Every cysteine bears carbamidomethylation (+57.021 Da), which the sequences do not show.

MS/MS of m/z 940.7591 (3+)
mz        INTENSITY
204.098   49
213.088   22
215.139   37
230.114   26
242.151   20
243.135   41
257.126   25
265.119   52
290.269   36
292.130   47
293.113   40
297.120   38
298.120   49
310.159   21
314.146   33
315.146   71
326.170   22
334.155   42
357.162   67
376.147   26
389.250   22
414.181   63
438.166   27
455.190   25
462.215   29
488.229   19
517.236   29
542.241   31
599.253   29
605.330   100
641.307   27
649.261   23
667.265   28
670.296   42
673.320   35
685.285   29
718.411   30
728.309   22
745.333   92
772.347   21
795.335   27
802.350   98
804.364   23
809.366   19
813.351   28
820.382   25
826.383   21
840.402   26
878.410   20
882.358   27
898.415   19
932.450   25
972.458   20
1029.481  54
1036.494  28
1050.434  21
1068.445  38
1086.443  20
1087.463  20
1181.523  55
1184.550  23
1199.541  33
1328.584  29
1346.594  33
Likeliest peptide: EYYQTQSWLFWQMGGLGPMQGQAN (confidence 99%)
Error: +2.9 ppm
Bonds covered: 12 of 23
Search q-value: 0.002
From protein: Glutathione S-transferase (SMACR_04477, A0A8S9A1Q6)
Residues: 101-124
Observed mass: 2819.255 Da
Specificity: one end was not made by the enzyme
Ion assignments:
| m/z | ion |
|---|---|
| 204.098 | y2 |
| 257.126 | internal-GQA |
| 265.119 | a2 |
| 293.113 | b2 |
| 314.146 | y3-H2O |
| 357.162 | internal-PMQ |
| 414.181 | internal-GPMQ |
| 438.166 | b3-H2O |
| 455.190 | internal-YYQ |
| 462.215 | internal-FWQ |
| 517.236 | y5 |
| 542.241 | internal-PMQGQ |
| 667.265 | b5-H2O |
| 685.285 | b5 |
| 728.309 | y7-NH3 |
| 745.333 | y7 |
| 795.335 | b6-H2O |
| 802.350 | y8 |
| 813.351 | b6 |
| 882.358 | b7-H2O |
| 898.415 | y9-NH3 |
| 972.458 | y10 |
| 1029.481 | y11 |
| 1068.445 | b8-H2O |
| 1086.443 | b8 |
| 1181.523 | b9-H2O |
| 1199.541 | b9 |
| 1328.584 | b10-H2O |
| 1346.594 | b10 |

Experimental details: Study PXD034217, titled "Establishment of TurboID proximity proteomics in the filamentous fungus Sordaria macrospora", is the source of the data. Material from Sordaria macrospora was analysed. Conditions of this sample: material: mycelium; medium: Sordaria Westergaard's medium with 50 nM biotin and 40 mg/L arginine; time: 4 days growth; treatment: biotin boost 10 µM, 30 min; extract: biotin affinity purification (Strep-Tactin). Peptides were produced with trypsin as the protease. Acquisition was done on Q Exactive HF. Note that fragments of known charge are reported as if singly charged.